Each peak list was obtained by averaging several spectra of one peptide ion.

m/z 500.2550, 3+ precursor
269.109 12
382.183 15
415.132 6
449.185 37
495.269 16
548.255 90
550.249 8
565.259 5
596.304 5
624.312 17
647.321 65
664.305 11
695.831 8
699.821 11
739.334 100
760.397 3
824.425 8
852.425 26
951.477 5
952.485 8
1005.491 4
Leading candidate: MHIIEDIVVNC[Carbamidomethyl]R (prob. 0.99)
Modifications: carbamidomethylation on C11
Explained peaks: 269.11 is b2, 382.18 is b3, 449.19 is y3, 495.27 is b4, 548.26 is y4, 624.31 is b5, 647.32 is y5, 739.33 is b6, 760.40 is y6, 824.43 is a7, 852.43 is b7, 951.48 is b8

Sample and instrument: Source species: Zea mays. The peptide ions were fragmented by CID.